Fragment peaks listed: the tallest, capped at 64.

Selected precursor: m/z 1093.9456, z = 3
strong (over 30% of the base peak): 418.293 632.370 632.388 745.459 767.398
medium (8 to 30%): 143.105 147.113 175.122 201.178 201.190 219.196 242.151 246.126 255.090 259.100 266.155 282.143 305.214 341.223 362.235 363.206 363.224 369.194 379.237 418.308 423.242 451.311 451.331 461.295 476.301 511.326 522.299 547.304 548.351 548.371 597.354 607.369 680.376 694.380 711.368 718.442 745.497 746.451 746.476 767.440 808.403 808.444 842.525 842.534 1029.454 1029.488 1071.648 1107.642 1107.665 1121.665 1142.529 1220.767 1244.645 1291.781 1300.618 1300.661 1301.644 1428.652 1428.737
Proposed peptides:
#1 (itraq8)-IVDIPPPALAFNPTTGAGTIFDSGTVFTR [confident, 99%]
Chemical formula: C144[13C]7H235N36[15N]O44
Calculated mass: 3278.7494 Da
Mass error: +20.0 ppm
Share of listed intensity explained: 38%
Order taken from the database: V2-D3, P6-A8, F11-T15, G16-A17, G18-I20, F21-D22, G24-T25, F27-T28
Explained peaks:
m/z 175.122: y1
m/z 305.214: cleaved tag
m/z 418.293: b1
m/z 423.242: y3
m/z 522.299: y4
m/z 632.388: b3
m/z 680.376: y6
m/z 745.459: b4
m/z 767.398: y7
m/z 842.525: b5
m/z 1029.488: y9
m/z 1107.665: b8
m/z 1220.767: b9
m/z 1291.781: b10
m/z 1300.661: y12
m/z 1428.737: y14

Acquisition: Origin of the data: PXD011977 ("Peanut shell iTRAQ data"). The sample was sourced from Arachis hypogaea. The enzyme used for digestion was trypsin. Instrument for these spectra: TripleTOF 5600.